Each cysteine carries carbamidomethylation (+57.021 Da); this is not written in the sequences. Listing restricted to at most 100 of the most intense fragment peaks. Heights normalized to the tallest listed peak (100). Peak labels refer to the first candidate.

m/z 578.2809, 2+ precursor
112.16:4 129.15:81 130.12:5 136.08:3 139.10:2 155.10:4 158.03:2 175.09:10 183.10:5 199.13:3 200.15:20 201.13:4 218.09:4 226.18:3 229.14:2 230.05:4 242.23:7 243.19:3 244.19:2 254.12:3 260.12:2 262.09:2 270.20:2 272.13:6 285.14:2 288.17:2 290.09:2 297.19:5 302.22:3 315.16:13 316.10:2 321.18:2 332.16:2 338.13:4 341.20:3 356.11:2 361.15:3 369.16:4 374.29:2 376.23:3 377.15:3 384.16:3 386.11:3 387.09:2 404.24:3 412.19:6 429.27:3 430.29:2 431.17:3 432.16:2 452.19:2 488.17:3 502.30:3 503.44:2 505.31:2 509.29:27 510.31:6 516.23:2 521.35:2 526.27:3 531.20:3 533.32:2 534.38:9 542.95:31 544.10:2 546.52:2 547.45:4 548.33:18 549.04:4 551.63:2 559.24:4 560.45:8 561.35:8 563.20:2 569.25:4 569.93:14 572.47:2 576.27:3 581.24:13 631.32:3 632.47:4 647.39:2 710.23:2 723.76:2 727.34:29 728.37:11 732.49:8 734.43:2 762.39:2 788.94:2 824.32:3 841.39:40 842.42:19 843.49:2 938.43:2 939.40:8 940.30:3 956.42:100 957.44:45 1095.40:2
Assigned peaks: y1 at 175.09, y2 at 338.13, y3 at 452.19, y4 at 509.29, y6 at 727.34, y7 at 841.39, y8 at 956.42, y9++ at 542.95, b2 at 200.15, b3 at 315.16, b4 at 429.27, b5 at 576.27, b6 at 647.39, y2-NH3 at 321.18, y7-NH3 at 824.32, y8-H2O at 938.43, y8-NH3 at 939.40, b2-NH3 at 183.10, b3-H2O at 297.19, b4-NH3 at 412.19, b5-NH3 at 559.24, a5 at 548.33, imm Y at 136.08, y4 iso1 at 510.31, y6 iso1 at 728.37, y7 iso1 at 842.42, y8-NH3 iso1 at 940.30, y8 iso1 at 957.44
Call: AKDNFAGNYR, very strong, 99%
Formula: C50H74N16O16 | Theoretical neutral mass: 1154.5469 Da | Mass error: +0.3 ppm | Cleavages seen: 9 of 9 | Source protein: Myosin-binding protein C, slow-type (MYBPC1, Q00872) | Location: 132-141 | Protein's organism: Homo sapiens | Neutral mass: 1154.547 Da | Residues the ladder does not order: none

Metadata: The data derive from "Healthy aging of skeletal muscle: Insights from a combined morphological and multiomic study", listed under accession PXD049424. The analysed material came from Homo sapiens. Sample conditions: material: skeletal muscle biopsy; clinical group: healthy (no neuromuscular disorder); extract: whole tissue protein lysate, tryptic digest. Protease: trypsin. Spectra from Orbitrap Fusion Lumos, fragmentation method HCD. Fragment masses are of low resolution, good to about 0.5 m/z.